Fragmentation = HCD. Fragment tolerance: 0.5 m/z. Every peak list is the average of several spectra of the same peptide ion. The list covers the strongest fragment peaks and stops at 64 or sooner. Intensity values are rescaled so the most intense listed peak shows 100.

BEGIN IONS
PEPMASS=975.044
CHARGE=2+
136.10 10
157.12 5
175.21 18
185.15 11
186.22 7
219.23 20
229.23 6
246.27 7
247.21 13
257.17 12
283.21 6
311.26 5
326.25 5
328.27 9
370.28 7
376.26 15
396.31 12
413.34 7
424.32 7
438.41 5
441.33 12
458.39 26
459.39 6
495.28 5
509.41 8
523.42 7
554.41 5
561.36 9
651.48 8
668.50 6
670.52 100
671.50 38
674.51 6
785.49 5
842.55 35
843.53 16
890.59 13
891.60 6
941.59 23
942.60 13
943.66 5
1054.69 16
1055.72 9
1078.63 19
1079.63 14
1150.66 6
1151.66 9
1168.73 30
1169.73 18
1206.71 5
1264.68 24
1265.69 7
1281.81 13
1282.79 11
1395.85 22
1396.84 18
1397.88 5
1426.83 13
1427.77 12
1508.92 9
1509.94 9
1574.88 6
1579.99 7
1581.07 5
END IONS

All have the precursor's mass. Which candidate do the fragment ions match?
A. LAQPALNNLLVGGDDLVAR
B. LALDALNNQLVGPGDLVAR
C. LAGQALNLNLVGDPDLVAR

C fits best. The number of matched b and y ions is 4 for A, 5 for B and 18 for C.

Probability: 0.99
Annotation: y1 at 175.21, b2 at 185.15, y2-NH3 at 229.23, y2 at 246.27, y3-NH3 at 328.27, b4 at 370.28, a5 at 413.34, b5-NH3 at 424.32, b5 at 441.33, y4 at 458.39, y4 M+1 at 459.39, b6 at 554.41, b7-NH3 at 651.48, b7 at 668.50, y6 at 670.52, y6 M+1 at 671.50, y7 at 785.49, y8 at 842.55, y8 M+1 at 843.53, y9 at 941.59, y9 M+1 at 942.60, y10 at 1054.69, y10 M+1 at 1055.72, y11-H2O at 1150.66, y11-NH3 at 1151.66, y11 at 1168.73, y11 M+1 at 1169.73, y12-NH3 at 1264.68, y12-NH3 M+1 at 1265.69, y12 at 1281.81, y12 M+1 at 1282.79, y13 at 1395.85, y13 M+1 at 1396.84, y14 at 1508.92, y14 M+1 at 1509.94, y15 at 1579.99, y15 M+1 at 1581.07